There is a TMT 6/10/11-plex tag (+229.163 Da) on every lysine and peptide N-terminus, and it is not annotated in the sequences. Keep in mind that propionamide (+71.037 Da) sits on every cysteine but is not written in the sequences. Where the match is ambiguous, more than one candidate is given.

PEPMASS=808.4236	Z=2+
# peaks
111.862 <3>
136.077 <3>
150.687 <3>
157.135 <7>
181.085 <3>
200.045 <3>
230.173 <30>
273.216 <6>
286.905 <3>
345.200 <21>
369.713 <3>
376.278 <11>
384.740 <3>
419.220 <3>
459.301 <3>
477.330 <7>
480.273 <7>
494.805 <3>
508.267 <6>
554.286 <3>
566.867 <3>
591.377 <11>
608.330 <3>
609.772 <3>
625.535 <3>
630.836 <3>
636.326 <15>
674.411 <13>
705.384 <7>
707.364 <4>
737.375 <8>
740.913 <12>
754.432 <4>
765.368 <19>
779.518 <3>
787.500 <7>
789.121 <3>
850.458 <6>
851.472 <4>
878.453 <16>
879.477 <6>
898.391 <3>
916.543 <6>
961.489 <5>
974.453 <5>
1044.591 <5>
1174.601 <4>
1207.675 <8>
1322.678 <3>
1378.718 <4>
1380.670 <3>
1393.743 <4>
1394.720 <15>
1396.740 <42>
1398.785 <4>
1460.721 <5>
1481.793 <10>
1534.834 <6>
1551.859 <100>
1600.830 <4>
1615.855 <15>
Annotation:
376.278  y1 +K
477.330  y2 +T
591.377  y3 +N
369.713  y4++ +M[+15.9949]
345.200  b1 +D
508.267  b2 +Y
636.326  b3 +Q
765.368  b4 +E
878.453  b5 +L
674.411  y4-CH4SO
787.500  y5-CH4SO
916.543  y6-CH4SO
1044.591  y7-CH4SO
961.489  b6-CH4SO
480.273  a2
608.330  a3
737.375  a4
850.458  a5
1615.855  p
136.077  imm(Y)
230.173  whole tag
Peptide matches:
1. DYQELM[+15.9949]NTK - high
Modified residues: oxidation on M6 | Monoisotopic mass: 1614.8329 Da | Intensity explained: 41% | Cleavages seen: 8 of 8 | Observed mass: 1614.833 Da | Order not shown by the fragments: none

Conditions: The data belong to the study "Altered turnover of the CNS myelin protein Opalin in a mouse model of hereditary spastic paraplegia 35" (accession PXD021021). The specimen is from Mus musculus. The protease used was trypsin. Instrument | LTQ Orbitrap Velos. The peak lists were processed by MaxQuant, which moves fragments of known charge to their 1+ m/z.